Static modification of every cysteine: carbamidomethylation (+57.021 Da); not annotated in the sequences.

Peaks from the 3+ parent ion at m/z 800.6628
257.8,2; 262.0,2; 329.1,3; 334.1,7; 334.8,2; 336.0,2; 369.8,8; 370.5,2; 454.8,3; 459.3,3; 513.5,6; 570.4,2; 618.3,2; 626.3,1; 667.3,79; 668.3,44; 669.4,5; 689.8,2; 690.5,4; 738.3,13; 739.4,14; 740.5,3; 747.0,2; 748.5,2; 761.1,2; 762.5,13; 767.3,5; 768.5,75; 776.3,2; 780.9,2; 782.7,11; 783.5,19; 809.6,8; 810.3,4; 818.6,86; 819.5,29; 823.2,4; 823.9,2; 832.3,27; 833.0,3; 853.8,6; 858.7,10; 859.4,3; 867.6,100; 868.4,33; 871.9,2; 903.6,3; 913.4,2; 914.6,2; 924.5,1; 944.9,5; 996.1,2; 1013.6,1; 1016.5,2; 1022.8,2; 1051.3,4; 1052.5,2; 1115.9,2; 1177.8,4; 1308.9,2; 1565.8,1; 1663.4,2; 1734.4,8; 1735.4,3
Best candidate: GLEALRDT(ph)DES(ph)EGEAPGPSGPR
Assignment confidence: 0.90
Mods: phosphorylation on T8 and phosphorylation on S11 | Formula: C91H148N28O44P2 | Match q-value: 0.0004 | Protein match: EZH inhibitory protein (Ezhip, B1B0V2) | Residues: 10-31 | Taxon: Mus musculus | Measured neutral mass: 2398.967 Da | Order taken from the database: G1-L2, E3-E12, P18-S19, G20-R22
Fragment annotation: y3 329.1, y7^2 334.1, y8^2 369.8, y5 513.5, y6 570.4, y7 667.3, y7 M+1 668.3, b13^2 767.3, b14-98^2 782.7, b15-98^2 818.6, b14^2 or y16-98^2 832.3, b15-18^2 858.7, y9 or b15^2 867.6, y10 924.5, y20^2 1115.9

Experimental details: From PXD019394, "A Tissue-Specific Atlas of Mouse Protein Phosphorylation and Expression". The sample was sourced from Mus musculus. Conditions of this sample: run type: fraction series; material: testis; extract: phosphopeptides, SCX-IMAC enrichment; fraction: 6. The sample was digested using trypsin. Recorded with CID fragmentation (instrument: LTQ Orbitrap). Fragment m/z values are accurate only to about 0.5.